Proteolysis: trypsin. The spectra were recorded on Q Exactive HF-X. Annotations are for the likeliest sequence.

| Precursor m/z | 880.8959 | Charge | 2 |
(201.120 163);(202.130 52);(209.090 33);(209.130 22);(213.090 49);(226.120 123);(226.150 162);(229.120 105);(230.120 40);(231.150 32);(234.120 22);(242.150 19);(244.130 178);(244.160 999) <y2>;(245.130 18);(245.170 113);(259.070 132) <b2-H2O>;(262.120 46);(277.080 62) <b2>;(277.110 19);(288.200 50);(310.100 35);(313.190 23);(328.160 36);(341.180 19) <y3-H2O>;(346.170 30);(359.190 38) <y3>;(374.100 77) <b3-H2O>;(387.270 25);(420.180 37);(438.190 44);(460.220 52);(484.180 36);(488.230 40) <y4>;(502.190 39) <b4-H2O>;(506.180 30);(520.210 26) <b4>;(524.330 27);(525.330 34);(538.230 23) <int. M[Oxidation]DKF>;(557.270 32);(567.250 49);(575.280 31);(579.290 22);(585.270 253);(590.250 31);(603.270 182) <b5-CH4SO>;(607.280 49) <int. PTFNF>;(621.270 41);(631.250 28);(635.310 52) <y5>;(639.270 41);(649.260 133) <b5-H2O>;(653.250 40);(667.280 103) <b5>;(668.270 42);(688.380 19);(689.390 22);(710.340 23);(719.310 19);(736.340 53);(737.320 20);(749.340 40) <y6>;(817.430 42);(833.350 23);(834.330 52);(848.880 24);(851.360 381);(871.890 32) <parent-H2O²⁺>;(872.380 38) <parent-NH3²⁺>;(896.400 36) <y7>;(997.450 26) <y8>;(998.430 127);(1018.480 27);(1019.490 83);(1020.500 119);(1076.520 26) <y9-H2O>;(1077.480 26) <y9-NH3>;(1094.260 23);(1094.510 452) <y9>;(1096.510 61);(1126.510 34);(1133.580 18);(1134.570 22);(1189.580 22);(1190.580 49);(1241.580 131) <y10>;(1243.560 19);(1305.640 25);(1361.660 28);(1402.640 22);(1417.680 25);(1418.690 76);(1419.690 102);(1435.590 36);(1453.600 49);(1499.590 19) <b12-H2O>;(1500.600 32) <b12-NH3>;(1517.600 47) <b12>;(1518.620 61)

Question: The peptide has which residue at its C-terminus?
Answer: K, lysine.

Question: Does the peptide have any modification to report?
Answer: Yes, as follows: oxidation on M2.

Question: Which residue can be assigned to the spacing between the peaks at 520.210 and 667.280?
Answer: The spacing of 147.070 matches phenylalanine (F), whose residue mass is 147.068.

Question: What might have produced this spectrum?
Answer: EM[Oxidation]DKFPTFNFEDPK (99%)

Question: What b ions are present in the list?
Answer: b2, b4, b5 and b12.

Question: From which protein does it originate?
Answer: ATP synthase peripheral stalk subunit F6, mitochondrial (Atp5pf, P21571), residues 86 to 99.